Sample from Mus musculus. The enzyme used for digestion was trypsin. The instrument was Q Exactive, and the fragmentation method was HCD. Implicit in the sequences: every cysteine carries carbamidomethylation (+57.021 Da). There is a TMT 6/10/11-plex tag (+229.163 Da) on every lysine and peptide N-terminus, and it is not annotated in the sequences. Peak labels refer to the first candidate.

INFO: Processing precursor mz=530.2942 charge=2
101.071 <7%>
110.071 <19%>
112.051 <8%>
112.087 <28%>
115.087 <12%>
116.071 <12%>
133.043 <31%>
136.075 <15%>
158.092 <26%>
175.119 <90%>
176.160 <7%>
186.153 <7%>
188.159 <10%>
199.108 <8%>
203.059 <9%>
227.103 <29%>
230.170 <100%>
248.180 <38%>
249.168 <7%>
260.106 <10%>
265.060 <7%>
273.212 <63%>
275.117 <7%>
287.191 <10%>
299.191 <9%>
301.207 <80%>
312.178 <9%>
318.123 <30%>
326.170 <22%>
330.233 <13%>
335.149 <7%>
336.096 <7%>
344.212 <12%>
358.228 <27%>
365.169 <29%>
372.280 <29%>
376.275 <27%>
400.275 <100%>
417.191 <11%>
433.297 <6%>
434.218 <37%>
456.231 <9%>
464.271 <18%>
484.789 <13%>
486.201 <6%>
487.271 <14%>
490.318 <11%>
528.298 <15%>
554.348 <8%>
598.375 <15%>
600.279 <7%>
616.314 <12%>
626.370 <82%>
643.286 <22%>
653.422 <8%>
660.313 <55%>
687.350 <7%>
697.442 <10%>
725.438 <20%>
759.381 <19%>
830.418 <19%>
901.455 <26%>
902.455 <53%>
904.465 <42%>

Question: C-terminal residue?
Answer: Arginine (R).

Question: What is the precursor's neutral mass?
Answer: 1058.574 Da, which is the difference m/z − 1.00728 multiplied by 2.

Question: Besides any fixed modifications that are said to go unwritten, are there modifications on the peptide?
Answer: No, none.

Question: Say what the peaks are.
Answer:
mz,ion
175.119,y1
335.149,y2
434.218,y3
660.313,y5
759.381,y6
301.207,b1
400.275,b2
626.370,b4
725.438,b5
158.092,y1-NH3
318.123,y2-NH3
417.191,y3-NH3
643.286,y5-NH3
273.212,a1
372.280,a2
598.375,a4
697.442,a5
199.108,internal PE-CO
227.103,internal PE
260.106,internal VC
326.170,internal VPE
486.201,internal PEVC
112.087,immonium R-NH3
133.043,immonium C(cam)
230.170,tag ion

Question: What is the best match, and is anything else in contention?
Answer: AVPEVCR
ID confidence: probable

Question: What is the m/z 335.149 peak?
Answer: You are looking at y2 at m/z 335.149, which corresponds to the last 2 residues (CR), charge 1+.